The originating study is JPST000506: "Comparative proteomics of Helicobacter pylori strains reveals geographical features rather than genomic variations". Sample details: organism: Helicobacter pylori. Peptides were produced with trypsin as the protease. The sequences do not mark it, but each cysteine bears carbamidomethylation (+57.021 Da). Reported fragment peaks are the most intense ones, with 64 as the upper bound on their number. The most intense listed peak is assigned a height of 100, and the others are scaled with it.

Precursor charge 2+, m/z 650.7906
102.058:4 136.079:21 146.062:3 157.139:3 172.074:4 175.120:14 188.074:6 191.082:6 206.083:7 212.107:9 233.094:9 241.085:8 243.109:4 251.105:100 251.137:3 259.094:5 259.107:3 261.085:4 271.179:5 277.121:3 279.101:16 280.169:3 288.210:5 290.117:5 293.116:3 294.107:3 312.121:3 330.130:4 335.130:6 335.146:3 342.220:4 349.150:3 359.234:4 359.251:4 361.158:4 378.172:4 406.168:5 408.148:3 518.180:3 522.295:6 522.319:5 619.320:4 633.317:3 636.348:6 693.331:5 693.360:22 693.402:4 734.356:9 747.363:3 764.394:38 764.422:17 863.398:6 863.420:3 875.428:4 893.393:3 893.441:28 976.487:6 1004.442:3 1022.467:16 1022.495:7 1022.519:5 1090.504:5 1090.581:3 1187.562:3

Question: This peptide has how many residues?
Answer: Peptide length = 11 residues.

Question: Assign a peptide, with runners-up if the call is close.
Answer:
  DYEEAGNYAIR: 0.99

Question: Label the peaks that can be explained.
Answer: 175.120 [y1] | 359.234 [y3] | 522.295 [y4] | 636.348 [y5] | 693.360 [y6] | 764.394 [y7] | 893.441 [y8] | 1022.495 [y9] | 279.101 [b2] | 408.148 [b3] | 271.179 [y2-NH3] | 342.220 [y3-NH3] | 619.320 [y5-NH3] | 875.428 [y8-H2O] | 261.085 [b2-H2O] | 251.105 [a2] | 243.109 [AGN internal] | 259.094 [EE internal] | 312.121 [EEA-H2O internal] | 330.130 [EEA internal] | 349.150 [NYA internal] | 406.168 [AGNY internal]

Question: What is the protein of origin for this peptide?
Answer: Peptidase M48 (BIZ48_05610, A0A1Q9J8V1, Helicobacter pylori), residues 48 to 58 (other genes whose proteins hold it: 36).